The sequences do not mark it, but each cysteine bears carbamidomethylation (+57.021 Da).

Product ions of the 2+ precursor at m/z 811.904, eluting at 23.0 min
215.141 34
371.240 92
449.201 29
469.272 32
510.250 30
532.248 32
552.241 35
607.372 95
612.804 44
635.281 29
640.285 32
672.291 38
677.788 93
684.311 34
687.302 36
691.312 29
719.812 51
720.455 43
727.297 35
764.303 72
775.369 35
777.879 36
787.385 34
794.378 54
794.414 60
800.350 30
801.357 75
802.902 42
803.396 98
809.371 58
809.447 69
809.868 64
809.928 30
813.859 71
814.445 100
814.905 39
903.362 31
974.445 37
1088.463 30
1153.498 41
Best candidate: EGSNSYQHLHVPVR (fairly confident, 90%)
Elemental formula: C70H107N23O22
Explained intensity: 23%
Bonds covered: 4 of 13
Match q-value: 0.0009
Observed mass: 1621.793 Da
Order not fixed by the main ion series: E1-H8, P12-R14
Peak assignments: y3 371.240 | y5 607.372 | y6 720.455 | parent-H2O²⁺ 802.902 | parent-NH3²⁺ 803.396 | b8 903.362 | b10 1153.498

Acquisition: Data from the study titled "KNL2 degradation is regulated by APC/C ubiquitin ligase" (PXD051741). Sampled organism(s): Arabidopsis thaliana. Experimental condition: extract: IgG bead affinity purification, in-gel tryptic digest. The protease here was trypsin. Which instrument? maXis.